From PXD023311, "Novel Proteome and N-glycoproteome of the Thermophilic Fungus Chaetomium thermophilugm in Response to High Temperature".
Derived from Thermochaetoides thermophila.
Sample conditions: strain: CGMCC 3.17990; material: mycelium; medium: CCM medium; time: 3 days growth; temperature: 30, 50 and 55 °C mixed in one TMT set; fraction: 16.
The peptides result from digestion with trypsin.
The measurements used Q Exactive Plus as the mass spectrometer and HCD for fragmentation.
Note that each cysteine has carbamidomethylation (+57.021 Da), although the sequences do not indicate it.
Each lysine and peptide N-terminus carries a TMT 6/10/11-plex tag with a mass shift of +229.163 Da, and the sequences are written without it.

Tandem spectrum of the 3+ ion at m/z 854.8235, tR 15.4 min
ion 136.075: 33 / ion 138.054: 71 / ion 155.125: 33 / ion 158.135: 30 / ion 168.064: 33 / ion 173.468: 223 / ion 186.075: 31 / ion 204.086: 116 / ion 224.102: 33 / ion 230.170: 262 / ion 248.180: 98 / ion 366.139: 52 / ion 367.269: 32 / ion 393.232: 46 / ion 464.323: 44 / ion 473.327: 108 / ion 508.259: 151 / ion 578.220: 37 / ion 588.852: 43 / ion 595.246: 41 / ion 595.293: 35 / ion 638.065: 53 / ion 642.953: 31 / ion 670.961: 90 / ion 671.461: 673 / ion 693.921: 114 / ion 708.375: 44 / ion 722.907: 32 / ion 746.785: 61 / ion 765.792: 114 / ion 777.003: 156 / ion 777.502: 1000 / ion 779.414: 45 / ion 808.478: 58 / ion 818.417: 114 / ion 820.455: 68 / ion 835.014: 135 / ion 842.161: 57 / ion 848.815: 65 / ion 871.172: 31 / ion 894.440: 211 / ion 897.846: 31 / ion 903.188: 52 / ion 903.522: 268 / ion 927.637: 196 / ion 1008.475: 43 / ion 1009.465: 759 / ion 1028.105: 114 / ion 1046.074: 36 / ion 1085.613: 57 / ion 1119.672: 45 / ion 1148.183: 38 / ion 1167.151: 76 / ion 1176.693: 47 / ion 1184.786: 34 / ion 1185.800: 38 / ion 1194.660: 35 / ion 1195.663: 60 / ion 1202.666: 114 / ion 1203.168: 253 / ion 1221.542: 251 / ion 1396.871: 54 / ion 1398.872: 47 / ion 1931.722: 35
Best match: YDSLADDPDGKPKPK (prob. 99%)
Modified residues: only the fixed ones; Calculated monoisotopic mass: 2561.4512 Da; Precursor mass error: -1.0 ppm; Explained intensity: 59%; Bonds covered: 11 of 14; Protein match: Nucleoporin POM152 (POM152, G0SB44); Position in protein: 425-439; Organism: Chaetomium thermophilum; Observed mass: 2561.449 Da
Peak labels:
imm Y: 136.075
intact tag: 230.170
b1: 393.232
y4++: 464.323
y2: 473.327
b2: 508.259
b3: 595.293
y5++: 642.953
y6++: 671.461
b4: 708.375
y8++: 777.502
b5: 779.414
b11++: 818.417
y9++: 835.014
parent-H2O+++: 848.815
b6: 894.440
y4: 927.637
b7: 1009.465
y13++: 1028.105
y14++: 1085.613
b9: 1221.542